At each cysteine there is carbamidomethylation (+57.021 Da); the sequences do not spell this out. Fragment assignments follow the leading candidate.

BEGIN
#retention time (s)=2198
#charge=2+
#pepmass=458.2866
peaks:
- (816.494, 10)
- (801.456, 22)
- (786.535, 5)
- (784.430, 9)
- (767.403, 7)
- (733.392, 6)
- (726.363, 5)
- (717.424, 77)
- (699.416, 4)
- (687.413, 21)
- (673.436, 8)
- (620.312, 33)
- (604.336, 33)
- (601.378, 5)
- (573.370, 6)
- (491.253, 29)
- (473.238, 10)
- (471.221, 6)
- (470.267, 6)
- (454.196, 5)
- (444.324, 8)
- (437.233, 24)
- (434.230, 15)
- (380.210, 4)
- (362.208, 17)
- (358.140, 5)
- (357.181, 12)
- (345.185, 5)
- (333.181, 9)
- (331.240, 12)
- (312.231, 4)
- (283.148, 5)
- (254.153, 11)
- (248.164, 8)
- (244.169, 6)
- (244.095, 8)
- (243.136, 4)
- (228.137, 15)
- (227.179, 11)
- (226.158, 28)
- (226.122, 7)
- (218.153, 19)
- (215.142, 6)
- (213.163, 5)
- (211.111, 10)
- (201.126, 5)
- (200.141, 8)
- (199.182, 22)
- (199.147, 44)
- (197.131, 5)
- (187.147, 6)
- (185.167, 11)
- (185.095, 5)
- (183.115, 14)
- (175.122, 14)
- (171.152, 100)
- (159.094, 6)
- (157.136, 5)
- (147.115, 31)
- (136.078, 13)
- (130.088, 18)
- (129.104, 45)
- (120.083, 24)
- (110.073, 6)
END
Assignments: y1-H2O (129.104) | y1-NH3 (130.088) | y1 (147.115) | a2 (171.152) | int. VL-CO (185.167) | b2 (199.147) | int. LI-CO (199.182) | int. VL (213.163) | int. IE-CO (215.142) | int. LI (227.179) | int. IE (243.136) | int. EN (244.095) | y2 (248.164) | b3 (312.231) | y3-NH3 (345.185) | int. IEN (357.181) | y3 (362.208) | int. LIEN (470.267) | y4-H2O (473.238) | y4 (491.253) | y5 (604.336) | y6-H2O (699.416) | y6 (717.424) | y7 (816.494)
Ranked matches:
- VVLIENTK (confidence 99%)
Modifications: none
Chemical formula: C41H74N10O13
Monoisotopic mass: 914.5437 Da
Intensity explained: 55%
Species: Carnobacterium maltaromaticum
Stretches of unproven order: none

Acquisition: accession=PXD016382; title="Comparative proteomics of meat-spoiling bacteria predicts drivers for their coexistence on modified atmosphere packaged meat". Conditions of this sample: material: bacterial cells; medium: meat simulation medium; time: exponential growth phase. Protease for the digest: trypsin. MS/MS on Q Exactive HF-X, fragmentation by HCD.